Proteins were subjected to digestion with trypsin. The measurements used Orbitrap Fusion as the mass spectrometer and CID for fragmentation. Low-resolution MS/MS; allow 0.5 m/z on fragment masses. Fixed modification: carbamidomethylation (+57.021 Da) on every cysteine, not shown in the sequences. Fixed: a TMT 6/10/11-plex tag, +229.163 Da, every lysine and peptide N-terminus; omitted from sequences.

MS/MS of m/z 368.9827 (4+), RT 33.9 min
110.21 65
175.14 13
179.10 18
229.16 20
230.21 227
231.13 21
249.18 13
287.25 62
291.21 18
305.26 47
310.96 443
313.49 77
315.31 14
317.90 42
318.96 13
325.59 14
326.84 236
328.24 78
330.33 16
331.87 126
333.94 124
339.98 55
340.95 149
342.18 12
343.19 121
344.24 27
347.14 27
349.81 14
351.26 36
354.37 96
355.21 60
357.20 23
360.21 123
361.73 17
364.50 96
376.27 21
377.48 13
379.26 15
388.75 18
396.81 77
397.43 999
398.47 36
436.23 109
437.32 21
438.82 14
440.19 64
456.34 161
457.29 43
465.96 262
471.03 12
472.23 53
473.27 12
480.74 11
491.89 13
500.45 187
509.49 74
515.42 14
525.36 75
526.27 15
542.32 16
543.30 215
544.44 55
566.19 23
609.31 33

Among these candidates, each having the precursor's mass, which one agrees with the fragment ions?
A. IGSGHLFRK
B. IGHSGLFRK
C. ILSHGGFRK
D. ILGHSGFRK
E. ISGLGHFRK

Option C, ILSHGGFRK. Matching b and y ions: 11 for A, 9 for B, 13 for C, 11 for D and 8 for E.

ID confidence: almost certain
Ions assigned: 310.96: y6+++, 331.87: b4-H2O++, 340.95: b4++, 343.19: b1, 360.21: b5-H2O++ or y4-NH3++, 364.50: parent-H2O++++, 376.27: y1, 397.43: y5++, 456.34: b2, 457.29: b2 isotope, 465.96: y6++, 500.45: y7-H2O++, 509.49: y7++, 525.36: b3-H2O, 526.27: b3-H2O isotope, 543.30: b3, 544.44: b3 isotope